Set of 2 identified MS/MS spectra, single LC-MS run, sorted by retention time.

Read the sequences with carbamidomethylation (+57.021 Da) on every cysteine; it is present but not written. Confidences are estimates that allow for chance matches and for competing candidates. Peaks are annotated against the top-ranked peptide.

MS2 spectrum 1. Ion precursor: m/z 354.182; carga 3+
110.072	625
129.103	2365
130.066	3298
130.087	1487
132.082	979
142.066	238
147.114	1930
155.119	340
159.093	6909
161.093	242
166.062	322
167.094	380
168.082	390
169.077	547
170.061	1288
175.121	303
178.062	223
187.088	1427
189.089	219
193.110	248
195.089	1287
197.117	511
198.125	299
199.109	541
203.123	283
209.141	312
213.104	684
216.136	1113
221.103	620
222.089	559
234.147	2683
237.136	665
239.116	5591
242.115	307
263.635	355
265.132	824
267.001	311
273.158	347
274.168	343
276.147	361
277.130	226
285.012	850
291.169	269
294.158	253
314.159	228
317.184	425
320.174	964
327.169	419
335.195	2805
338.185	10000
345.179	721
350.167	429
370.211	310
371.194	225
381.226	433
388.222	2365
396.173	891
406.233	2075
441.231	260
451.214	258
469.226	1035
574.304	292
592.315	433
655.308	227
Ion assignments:
- b(3), 338.185
- b(2), 239.116
- y(3), 335.195
- y(2), 234.147
- y(1)-18, 129.103
- y(4)-18, 388.222
- y(4), 406.233
- y(1), 147.114
- y(1)-17, 130.087
- y(2)-18, 216.136
- b(4), 469.226
- b(3)-18, 320.174
- HV internal, 237.136
- Imm-H, 110.072
- b(2)-18, 221.103
- y(5), 592.315
- y(3)-18, 317.184
- HV-28 internal, 209.141
- y(5)-18, 574.304
- a(4), 441.231
- b(4)-18, 451.214
- TS-28 internal, 161.093
- b(5), 655.308
- TS internal, 189.089
Potential peptides:
#1 THVMWATSK, probability 0.99
Calculated monoisotopic mass: 1059.5172 Da
Backbone bonds with an ion: 7 of 8
Residues the ladder does not order: T1-H2

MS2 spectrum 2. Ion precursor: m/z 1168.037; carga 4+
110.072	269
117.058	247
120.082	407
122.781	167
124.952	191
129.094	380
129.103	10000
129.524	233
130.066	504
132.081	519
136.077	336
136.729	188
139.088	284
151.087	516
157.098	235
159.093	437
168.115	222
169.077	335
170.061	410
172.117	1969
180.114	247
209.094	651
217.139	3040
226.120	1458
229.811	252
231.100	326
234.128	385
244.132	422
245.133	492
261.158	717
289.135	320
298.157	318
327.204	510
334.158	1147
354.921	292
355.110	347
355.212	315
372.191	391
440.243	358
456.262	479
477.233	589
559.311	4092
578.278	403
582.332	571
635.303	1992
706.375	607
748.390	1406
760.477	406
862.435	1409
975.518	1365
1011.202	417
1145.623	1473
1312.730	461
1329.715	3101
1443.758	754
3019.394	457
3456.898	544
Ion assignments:
- y(1)-18, 129.103
- b(4), 559.311
- y(13), 1329.715
- a(2), 217.139
- y(6), 635.303
- y(11), 1145.623
- y(8), 862.435
- y(7), 748.390
- y(9), 975.518
- WF internal, 334.158
- y(14), 1443.758
- y(2), 261.158
- b(5), 706.375
- y(4), 477.233
- PSGIIN internal, 582.332
- b(2), 245.133
- Imm-W, 159.093
- y(2)-17, 244.132
- Imm-F, 120.082
- y(5), 578.278
- y(3)-18, 372.191
- Imm-Y, 136.077
- Imm-H, 110.072
Potential peptides:
#1 MIKWFWDSAEEGYRTYHMDEYDEDKNPSGIINLGTSENK, probability 0.90
Calculated monoisotopic mass: 4668.0850 Da
Backbone bonds with an ion: 13 of 38
Residues the ladder does not order: M1-I2, K3-W4, W6-K25, P27-S28, G29-I30, S36-E37, N38-K39

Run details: Organism(s): Homo sapiens. Cleavage enzyme: trypsin. Peptide fragmentation: HCD.